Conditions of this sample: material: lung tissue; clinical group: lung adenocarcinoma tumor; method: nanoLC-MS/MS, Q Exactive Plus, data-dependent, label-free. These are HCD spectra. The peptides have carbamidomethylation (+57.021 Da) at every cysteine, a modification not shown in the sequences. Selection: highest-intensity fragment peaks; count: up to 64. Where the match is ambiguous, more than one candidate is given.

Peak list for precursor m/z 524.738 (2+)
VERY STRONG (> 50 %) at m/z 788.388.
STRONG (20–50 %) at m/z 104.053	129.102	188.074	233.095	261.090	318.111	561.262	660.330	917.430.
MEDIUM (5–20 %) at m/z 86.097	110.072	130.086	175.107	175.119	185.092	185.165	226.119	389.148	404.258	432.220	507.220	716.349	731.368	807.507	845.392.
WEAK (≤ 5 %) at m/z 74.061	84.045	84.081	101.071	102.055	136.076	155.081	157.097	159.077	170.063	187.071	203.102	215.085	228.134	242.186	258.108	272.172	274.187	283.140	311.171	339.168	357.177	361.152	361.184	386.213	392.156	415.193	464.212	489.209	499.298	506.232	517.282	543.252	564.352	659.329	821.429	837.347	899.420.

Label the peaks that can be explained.
ion	m/z
y1	175.119
y3	361.184
y4	432.220
y5	561.262
y6	660.330
y7	731.368
y8	788.388
y9	917.430
b2	261.090
b3	318.111
b4	389.148
y4-NH3	415.193
y5-H2O	543.252
y9-H2O	899.420
a2	233.095
a4	361.152
int. EG-CO	159.077
int. EG	187.071
int. GAV	228.134
int. EGA	258.108
int. EGAV	357.177
imm(E-H2O)	84.045
imm(E)	102.055
imm(M)	104.053

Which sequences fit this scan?
1. MEGAVEAGER (very strong)

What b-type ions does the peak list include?
b2, b3 and b4.

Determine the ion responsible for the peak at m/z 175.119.
m/z 175.119 is identified as y1, representing the last residue (R), charge 1+.

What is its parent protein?
Amine oxidase [flavin-containing] B (MAOB, P27338), residues 436 to 445; the same sequence is also encoded elsewhere (other genes: 1).